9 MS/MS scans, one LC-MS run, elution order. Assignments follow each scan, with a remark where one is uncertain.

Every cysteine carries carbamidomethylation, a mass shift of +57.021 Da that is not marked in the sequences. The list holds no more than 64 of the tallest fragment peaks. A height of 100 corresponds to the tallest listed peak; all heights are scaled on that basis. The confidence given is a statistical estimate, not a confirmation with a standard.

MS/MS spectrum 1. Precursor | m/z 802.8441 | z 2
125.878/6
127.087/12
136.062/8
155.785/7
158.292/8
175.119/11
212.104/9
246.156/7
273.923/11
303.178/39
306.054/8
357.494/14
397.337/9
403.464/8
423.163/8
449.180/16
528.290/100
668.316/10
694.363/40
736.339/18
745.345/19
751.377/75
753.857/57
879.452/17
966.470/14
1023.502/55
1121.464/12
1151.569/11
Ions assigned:
- y(5), 528.29
- y(8)-H3PO4, 751.38
- parent-H3PO4^2, 753.86
- y(11)-H3PO4, 1023.50
- y(7)-H3PO4, 694.36
- y(3), 303.18
- y(9)-H3PO4, 879.45
- y(10)-H3PO4, 966.47
- y(11), 1121.46
- a(2), 127.09
- y(1), 175.12
- y(12)-H3PO4, 1151.57
- b(3), 212.10
- y(2), 246.16
Peptide call: GPGGSQGSQGPS(+79.97)PQGAR
Probability: 99%

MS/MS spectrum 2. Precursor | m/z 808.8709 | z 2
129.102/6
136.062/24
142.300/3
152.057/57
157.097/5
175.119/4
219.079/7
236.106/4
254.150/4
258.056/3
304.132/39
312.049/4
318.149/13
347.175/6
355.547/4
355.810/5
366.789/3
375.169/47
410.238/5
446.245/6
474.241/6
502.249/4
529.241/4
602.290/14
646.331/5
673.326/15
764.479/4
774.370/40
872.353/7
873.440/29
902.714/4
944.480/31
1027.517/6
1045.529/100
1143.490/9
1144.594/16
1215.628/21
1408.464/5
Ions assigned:
- y(11)-H3PO4, 1045.53
- b(4), 375.17
- y(8)-H3PO4, 774.37
- b(3), 304.13
- y(10)-H3PO4, 944.48
- y(9)-H3PO4, 873.44
- y(13)-H3PO4, 1215.63
- y(12)-H3PO4, 1144.59
- y(7)-H3PO4, 673.33
- y(6)-H3PO4, 602.29
- int(VM(+15.99)A), 318.15
- y(11), 1143.49
- y(8), 872.35
- int(M(+15.99)A), 219.08
- a(2), 129.10
- a(4), 347.18
- a(5), 446.25
- b(5), 474.24
- b(5)-CH4SO, 410.24
- b(2), 157.10
- b(7), 646.33
- y(1), 175.12
Peptide call: GVM(+15.99)AVTAVTATAAS(+79.97)DR
Probability: 75%
Lower-ranked matches: GVM(+15.99)AVTAVTAT(+79.97)AASDR (confidence 20%)
The peaks do not settle the modification site.

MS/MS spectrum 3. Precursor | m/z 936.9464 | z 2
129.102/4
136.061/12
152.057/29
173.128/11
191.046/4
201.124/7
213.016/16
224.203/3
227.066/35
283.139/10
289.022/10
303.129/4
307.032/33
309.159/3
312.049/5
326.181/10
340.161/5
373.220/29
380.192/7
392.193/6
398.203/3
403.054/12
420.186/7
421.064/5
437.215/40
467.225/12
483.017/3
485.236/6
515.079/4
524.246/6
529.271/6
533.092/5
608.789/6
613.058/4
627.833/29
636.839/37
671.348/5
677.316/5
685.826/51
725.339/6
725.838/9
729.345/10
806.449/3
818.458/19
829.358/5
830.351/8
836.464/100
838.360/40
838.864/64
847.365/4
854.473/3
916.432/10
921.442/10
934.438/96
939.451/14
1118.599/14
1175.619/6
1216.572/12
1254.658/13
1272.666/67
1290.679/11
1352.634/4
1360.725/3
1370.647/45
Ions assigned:
- y(8)-H3PO4, 836.46
- y(8), 934.44
- y(13)-H3PO4, 1272.67
- y(13)^2, 685.83
- y(13), 1370.65
- int(PGPGQ), 437.22
- y(13)-H3PO4^2, 636.84
- y(3), 373.22
- y(11)-H3PO4, 1118.60
- b(11), 939.45
- y(11), 1216.57
- a(2), 173.13
- int(PGQ), 283.14
- y(8)-H2O, 916.43
- y(14)^2, 729.35
- b(11)-H2O, 921.44
- b(2), 201.12
- int(PGQP), 380.19
- y(5)-H3PO4, 529.27
- b(6)-H2O, 485.24
- y(11)^2, 608.79
- y(12)-H3PO4, 1175.62
- y(13)-NH3^2, 677.32
- int(GPGQ), 340.16
- y(13)-H2O, 1352.63
- int(GSAS), 303.13
- b(5)-H2O, 398.20
Peptide call: SLGSASPGPGQPPLSS(+79.97)PTR
Probability: 75%
Lower-ranked matches: SLGSASPGPGQPPLS(+79.97)SPTR (confidence 15%)
The peaks do not settle the modification site.

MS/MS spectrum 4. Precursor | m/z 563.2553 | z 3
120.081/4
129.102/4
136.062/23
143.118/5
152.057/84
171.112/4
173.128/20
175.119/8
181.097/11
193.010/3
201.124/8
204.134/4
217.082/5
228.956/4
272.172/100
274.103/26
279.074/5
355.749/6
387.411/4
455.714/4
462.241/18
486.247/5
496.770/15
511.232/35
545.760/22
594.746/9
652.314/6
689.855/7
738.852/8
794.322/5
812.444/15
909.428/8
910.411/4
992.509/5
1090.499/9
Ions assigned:
- y(2), 272.17
- int(SEG), 274.10
- y(9)-H3PO4^2, 545.76
- a(2), 173.13
- y(7)-H3PO4, 812.44
- y(9)^2, 594.75
- b(2), 201.12
- y(13)-H3PO4^2, 738.85
- y(1), 175.12
- y(4)-H3PO4, 486.25
- int(PT(+79.97)), 279.07
- int(GL-CO), 143.12
- int(SE), 217.08
- int(GL), 171.11
- y(7)^2, 455.71
Peptide call: ISEGLPT(+79.97)PTKMT(+79.97)PR
Probability: 95%

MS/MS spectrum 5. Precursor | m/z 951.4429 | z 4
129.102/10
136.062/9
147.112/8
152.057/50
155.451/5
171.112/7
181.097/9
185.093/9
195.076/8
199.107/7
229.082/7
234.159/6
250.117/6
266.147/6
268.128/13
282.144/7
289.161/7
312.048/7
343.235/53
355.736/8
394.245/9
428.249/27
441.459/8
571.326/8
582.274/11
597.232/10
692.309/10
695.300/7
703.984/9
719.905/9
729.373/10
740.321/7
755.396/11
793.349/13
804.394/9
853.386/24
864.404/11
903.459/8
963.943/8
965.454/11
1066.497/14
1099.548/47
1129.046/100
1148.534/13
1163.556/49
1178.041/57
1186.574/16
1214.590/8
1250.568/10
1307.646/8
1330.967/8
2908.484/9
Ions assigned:
- b(22)-H3PO4^2, 1129.05
- b(22)^2, 1178.04
- y(11), 1163.56
- y(11)-CH4SO, 1099.55
- y(10), 1066.50
- y(7), 793.35
- b(33)^3, 1148.53
- y(8), 864.40
- y(11)^2, 582.27
- y(9), 965.45
- b(11)^2, 597.23
- y(6), 692.31
- y(12), 1250.57
- int(PT-H2O), 181.10
- int(SP), 185.09
- b(13)^2, 695.30
- y(2), 289.16
- int(PT-CO), 171.11
- int(PT), 199.11
Peptide call: (-17.03)-QHS(+79.97)NPGHAGPFPVVSVHNTTINPTSPTTATM(+15.99)ANANR
Probability: 75%
Lower-ranked matches: (-17.03)-QHSNPGHAGPFPVVS(+79.97)VHNTTINPTSPTTATM(+15.99)ANANR (confidence 5%); anything else (confidence 20%)
The peaks do not settle the modification site.

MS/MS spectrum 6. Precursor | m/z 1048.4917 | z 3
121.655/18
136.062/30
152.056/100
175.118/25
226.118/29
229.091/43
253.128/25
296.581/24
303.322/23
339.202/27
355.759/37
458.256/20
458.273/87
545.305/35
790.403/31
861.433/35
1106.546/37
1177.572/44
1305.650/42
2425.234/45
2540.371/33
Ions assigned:
- y(4), 458.27
- y(13), 1177.57
- y(14), 1305.65
- y(12), 1106.55
- y(9), 861.43
- y(5), 545.31
- y(8), 790.40
- int(PAG), 226.12
- y(1), 175.12
Peptide call: TS(+79.97)PVTASDPAGPSYAAATLQASSAASSASPVSR
Probability: 40%
Lower-ranked matches: TSPVTASDPAGPSY(+79.97)AAATLQASSAASSASPVSR (confidence 20%); TSPVTAS(+79.97)DPAGPSYAAATLQASSAASSASPVSR (confidence 10%); TSPVTASDPAGPS(+79.97)YAAATLQASSAASSASPVSR (confidence 5%); anything else (confidence 25%)
The peaks do not settle the modification site.

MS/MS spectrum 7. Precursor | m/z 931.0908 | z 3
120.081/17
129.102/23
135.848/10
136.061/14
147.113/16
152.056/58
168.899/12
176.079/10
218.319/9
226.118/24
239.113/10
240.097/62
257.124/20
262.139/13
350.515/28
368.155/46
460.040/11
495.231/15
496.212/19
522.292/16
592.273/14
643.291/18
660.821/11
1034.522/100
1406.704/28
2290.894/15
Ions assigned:
- y(10), 1034.52
- b(2)-NH3, 240.10
- b(3)-NH3, 368.16
- y(13), 1406.70
- int(PQ), 226.12
- y(1)-H2O, 129.10
- b(2), 257.12
- b(4)-NH3, 496.21
- b(5)-NH3, 643.29
- F immonium, 120.08
- y(4), 522.29
- y(1), 147.11
- b(4)-H2O, 495.23
- y(2), 262.14
- b(2)-H2O, 239.11
Peptide call: QQQQFSS(+79.97)LDDKPQFPGASAEFIDK
Probability: 55%
Lower-ranked matches: QQQQFS(+79.97)SLDDKPQFPGASAEFIDK (confidence 35%)
The peaks do not settle the modification site.

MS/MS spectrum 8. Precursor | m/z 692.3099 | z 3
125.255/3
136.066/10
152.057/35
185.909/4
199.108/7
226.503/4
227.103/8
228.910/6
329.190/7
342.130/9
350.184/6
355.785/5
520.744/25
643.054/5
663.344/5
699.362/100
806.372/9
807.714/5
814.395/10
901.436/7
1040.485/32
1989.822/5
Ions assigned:
- y(6), 699.36
- y(9), 1040.49
- y(9)^2, 520.74
- y(7), 814.40
- int(PED), 342.13
- int(PE), 227.10
- y(3), 329.19
- int(PE-CO), 199.11
- y(6)^2, 350.18
Peptide call: TSPS(+79.97)PDSLGLPEDPCLGPR
Probability: 25%
Lower-ranked matches: TS(+79.97)PSPDSLGLPEDPCLGPR (confidence 25%); TSPSPDS(+79.97)LGLPEDPCLGPR (confidence 5%); anything else (confidence 45%)
The peaks do not settle the modification site.

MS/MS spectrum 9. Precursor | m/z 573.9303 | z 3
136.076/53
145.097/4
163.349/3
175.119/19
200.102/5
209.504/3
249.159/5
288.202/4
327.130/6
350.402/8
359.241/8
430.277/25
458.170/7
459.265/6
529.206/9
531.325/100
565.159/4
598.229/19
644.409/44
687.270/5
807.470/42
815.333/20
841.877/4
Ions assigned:
- y(5), 531.33
- Y immonium, 136.08
- y(6), 644.41
- y(7), 807.47
- y(4), 430.28
- b(9)-H3PO4, 815.33
- y(1), 175.12
- b(6)-H3PO4, 529.21
- y(3), 359.24
- b(5)-H3PO4, 458.17
- b(4)-H3PO4, 327.13
- y(8)-H2O^2, 459.27
- int(AQ), 200.10
- b(8)-H3PO4, 687.27
- y(2), 288.20
Peptide call: AS(+79.97)GEMASAQYITAALR
Probability: 95%

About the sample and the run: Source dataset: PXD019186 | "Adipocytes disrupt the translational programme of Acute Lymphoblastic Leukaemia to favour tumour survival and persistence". Organism of origin: Homo sapiens. The sample was digested using trypsin. The peptides were measured on Q Exactive.